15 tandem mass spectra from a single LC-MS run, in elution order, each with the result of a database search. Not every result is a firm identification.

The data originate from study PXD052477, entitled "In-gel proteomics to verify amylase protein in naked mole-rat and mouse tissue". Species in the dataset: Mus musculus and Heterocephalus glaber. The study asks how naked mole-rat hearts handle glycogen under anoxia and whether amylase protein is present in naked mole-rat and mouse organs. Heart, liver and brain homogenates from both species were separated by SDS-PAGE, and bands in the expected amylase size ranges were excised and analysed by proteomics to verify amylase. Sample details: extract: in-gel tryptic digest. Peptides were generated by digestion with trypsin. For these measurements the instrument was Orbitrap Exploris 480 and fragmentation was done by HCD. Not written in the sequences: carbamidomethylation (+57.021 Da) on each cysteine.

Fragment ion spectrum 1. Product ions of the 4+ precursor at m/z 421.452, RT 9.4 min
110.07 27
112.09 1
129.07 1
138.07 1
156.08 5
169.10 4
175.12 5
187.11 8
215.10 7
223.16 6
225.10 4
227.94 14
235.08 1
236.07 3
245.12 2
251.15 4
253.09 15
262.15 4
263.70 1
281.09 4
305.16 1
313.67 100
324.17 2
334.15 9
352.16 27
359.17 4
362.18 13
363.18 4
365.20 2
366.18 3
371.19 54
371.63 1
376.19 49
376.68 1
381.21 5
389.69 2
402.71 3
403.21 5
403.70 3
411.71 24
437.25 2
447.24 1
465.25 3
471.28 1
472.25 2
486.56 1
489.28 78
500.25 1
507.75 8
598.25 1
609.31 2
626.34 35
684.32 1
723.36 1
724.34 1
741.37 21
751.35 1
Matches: unidentified

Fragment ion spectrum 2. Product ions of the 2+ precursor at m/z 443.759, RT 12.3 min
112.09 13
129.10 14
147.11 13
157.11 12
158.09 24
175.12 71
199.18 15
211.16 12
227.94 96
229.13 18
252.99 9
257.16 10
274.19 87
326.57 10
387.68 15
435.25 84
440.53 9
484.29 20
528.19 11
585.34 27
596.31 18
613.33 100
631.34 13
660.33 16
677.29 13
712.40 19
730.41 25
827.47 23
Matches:
1) RVVEEVR, probability 85%
Modified residues: none
Intensity explained: 66%
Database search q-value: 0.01
Peaks accounted for: y1 (175.12), y2 (274.19), y5 (631.34), y6 (730.41), b4 (484.29), b5 (613.33), b6 (712.40), y1-H2O (157.11), y1-NH3 (158.09), y2-NH3 (257.16), b5-NH3 (596.31), a5 (585.34), prec-NH3++ (435.25), imm. R-NH3 (112.09)

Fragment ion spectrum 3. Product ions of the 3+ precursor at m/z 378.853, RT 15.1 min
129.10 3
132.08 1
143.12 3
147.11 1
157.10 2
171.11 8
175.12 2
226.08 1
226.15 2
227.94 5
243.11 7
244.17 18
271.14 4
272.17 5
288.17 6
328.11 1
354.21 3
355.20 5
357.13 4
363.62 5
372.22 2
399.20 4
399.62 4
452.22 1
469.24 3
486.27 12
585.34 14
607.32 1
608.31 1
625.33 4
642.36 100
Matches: not identified

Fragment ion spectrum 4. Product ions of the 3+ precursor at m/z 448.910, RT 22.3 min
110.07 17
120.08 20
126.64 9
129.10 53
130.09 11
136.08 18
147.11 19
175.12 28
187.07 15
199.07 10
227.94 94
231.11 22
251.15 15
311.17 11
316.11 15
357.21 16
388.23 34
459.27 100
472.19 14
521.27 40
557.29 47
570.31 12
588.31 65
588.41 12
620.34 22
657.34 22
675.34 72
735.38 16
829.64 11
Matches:
1) IKGEELSEANVR, probability 98%
Modified residues: none
Intensity explained: 49%
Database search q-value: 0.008
Peaks accounted for: y1 (175.12), y3 (388.23), y4 (459.27), y5 (588.31), y6 (675.34), b5 (557.29), y5-H2O (570.31), y6-H2O (657.34), GE internal (187.07), GEE internal (316.11)

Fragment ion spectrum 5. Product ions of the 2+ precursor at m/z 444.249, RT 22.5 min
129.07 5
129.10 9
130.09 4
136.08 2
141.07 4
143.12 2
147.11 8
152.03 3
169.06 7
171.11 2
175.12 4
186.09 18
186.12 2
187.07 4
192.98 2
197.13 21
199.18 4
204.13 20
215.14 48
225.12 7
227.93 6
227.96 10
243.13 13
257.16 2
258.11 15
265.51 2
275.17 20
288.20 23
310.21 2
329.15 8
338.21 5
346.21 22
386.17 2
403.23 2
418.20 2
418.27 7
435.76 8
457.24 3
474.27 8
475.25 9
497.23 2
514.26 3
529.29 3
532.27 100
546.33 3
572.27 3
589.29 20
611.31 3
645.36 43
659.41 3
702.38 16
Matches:
1) ELIGEAAGK, probability 90%
Modified residues: none
Intensity explained: 66%
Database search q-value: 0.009
Peaks accounted for: y1 (147.11), y2 (204.13), y3 (275.17), y4 (346.21), y5 (475.25), y6 (532.27), y7 (645.36), b2 (243.13), y1-H2O (129.10), y1-NH3 (130.09), y2-H2O (186.12), y3-H2O (257.16), y5-H2O (457.24), y6-H2O (514.26), b2-H2O (225.12), b3-H2O (338.21), a2 (215.14), AG internal (129.07), IG-CO internal (143.12), GE-H2O internal (169.06), IG internal (171.11), GE internal (187.07), GEA internal (258.11), GEAA internal (329.15)

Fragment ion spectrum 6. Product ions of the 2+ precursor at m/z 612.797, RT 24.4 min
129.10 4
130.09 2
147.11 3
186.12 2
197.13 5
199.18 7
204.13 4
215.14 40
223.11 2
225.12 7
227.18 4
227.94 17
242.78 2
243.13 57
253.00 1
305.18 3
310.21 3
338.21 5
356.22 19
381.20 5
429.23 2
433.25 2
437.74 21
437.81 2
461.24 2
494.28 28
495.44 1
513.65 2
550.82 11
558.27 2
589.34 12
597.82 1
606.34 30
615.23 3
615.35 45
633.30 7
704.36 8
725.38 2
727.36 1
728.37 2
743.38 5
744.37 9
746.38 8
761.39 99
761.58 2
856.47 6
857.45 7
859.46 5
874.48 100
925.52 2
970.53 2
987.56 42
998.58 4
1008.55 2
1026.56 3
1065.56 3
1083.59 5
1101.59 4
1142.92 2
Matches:
1) ELLDSDNHPGK, probability 45%
Peaks accounted for: y1 (147.11), y2 (204.13), b2 (243.13), b3 (356.22), y1-H2O (129.10), y1-NH3 (130.09), y2-H2O (186.12), b2-H2O (225.12), b3-H2O (338.21), a2 (215.14)

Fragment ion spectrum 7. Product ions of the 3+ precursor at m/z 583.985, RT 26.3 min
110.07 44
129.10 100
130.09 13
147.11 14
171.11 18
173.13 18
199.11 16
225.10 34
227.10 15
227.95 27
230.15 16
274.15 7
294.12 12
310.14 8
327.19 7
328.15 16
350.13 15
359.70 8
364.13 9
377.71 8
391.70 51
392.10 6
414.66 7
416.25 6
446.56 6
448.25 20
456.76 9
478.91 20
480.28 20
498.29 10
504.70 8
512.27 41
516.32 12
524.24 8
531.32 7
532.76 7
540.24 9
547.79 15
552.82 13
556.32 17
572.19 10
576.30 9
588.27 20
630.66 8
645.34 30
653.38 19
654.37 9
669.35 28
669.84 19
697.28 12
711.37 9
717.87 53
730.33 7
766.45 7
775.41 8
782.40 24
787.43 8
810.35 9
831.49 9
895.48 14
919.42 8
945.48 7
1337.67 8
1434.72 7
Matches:
1) SLKDVYEKQQIEAAK, probability 85%
Modified residues: none
Intensity explained: 20%
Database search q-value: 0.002
Peaks accounted for: y1 (147.11), y5 (531.32), y7 (787.43), y12++ (711.37), y13++ (775.41), y1-H2O (129.10), y1-NH3 (130.09), y11-NH3++ (645.34), a2 (173.13)

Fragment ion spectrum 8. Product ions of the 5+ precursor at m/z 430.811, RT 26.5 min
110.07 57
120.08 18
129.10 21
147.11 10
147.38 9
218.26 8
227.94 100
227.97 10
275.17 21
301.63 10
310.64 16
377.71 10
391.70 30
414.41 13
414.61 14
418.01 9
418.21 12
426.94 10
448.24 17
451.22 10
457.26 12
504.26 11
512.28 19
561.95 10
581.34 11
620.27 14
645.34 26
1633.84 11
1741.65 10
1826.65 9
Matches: no confident match

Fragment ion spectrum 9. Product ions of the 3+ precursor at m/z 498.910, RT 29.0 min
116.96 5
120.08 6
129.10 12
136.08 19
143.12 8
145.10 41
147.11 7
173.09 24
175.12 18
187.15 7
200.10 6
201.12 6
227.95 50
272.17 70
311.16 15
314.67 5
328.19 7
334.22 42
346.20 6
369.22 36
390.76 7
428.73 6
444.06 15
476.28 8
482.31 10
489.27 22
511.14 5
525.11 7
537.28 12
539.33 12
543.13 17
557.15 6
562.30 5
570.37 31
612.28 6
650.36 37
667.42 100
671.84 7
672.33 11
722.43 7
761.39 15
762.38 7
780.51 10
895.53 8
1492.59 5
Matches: no reliable match

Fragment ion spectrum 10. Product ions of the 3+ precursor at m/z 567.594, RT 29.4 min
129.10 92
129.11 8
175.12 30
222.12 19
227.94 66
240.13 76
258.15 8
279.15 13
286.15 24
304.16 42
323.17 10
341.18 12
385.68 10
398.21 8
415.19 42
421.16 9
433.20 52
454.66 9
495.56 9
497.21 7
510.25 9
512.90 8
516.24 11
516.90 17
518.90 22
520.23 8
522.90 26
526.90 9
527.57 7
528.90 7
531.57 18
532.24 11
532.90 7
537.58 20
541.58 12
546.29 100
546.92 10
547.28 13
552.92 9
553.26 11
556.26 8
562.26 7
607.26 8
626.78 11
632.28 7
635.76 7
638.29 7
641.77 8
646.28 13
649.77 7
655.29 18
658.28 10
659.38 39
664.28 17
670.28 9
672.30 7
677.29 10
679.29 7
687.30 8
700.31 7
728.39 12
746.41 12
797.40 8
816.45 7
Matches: no reliable match

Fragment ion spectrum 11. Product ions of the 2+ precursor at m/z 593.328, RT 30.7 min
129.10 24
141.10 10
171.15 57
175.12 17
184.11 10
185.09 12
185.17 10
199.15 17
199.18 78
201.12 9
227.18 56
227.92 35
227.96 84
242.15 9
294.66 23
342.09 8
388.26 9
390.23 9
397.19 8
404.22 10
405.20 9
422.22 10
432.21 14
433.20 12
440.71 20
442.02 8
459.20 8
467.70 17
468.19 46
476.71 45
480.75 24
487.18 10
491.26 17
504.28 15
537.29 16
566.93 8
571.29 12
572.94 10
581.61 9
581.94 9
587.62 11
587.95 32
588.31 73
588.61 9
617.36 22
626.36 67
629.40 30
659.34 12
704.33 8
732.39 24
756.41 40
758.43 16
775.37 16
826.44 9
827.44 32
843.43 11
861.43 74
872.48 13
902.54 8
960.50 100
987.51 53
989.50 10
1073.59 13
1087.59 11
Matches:
1) VVDNEGALQLK, probability 80%
Peaks accounted for: y3 (388.26), y6 (629.40), y7 (758.43), y8 (872.48), y9 (987.51), b2 (199.15), y1-H2O (129.10), a2 (171.15)

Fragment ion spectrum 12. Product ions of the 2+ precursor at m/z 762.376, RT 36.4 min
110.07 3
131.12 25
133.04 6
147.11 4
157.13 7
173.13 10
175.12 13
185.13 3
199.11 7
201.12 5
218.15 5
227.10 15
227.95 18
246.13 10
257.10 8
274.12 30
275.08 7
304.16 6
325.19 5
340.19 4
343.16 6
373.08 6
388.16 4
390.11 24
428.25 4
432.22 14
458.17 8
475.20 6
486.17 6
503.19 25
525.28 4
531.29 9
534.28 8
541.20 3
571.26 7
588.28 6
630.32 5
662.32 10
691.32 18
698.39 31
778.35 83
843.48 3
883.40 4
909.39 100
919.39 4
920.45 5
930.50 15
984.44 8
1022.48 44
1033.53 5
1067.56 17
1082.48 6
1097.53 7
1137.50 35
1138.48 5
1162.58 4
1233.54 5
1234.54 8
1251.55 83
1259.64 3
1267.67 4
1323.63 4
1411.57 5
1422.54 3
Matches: unknown

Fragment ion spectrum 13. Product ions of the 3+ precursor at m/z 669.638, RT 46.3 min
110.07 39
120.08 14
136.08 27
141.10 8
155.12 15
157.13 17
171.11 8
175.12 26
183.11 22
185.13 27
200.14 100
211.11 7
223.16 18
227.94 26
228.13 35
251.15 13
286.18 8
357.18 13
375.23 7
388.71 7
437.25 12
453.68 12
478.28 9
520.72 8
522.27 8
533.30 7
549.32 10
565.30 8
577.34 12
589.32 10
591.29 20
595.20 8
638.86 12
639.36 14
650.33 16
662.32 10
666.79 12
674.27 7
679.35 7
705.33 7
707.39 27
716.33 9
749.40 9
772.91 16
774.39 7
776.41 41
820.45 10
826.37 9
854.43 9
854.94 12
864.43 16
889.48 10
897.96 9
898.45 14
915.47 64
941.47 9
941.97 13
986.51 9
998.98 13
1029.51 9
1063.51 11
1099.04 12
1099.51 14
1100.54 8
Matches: unknown

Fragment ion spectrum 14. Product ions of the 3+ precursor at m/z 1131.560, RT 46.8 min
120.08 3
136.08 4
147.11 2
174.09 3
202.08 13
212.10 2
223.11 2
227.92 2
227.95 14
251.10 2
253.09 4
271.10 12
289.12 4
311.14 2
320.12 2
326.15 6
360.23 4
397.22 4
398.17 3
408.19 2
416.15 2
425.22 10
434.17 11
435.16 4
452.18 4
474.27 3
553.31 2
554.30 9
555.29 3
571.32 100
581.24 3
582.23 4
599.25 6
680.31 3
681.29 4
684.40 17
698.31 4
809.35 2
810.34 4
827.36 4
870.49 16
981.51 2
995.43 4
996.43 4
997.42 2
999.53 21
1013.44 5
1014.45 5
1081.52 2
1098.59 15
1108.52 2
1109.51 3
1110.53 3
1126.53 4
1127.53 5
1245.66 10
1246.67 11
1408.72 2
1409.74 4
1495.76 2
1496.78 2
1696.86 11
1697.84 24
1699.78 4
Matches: none found

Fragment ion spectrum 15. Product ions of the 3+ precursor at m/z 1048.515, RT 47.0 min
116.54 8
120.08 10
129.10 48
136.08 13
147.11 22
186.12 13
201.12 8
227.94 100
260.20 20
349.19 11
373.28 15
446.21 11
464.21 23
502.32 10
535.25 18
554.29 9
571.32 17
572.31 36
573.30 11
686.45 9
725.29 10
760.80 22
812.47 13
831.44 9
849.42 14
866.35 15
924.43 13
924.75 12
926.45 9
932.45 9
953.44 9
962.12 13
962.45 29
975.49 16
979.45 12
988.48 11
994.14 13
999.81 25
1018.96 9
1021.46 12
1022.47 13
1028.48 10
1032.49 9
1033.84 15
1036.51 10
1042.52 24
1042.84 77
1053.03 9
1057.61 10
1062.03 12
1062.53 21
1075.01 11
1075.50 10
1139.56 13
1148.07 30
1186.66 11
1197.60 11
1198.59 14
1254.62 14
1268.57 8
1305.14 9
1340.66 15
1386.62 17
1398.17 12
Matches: no reliable match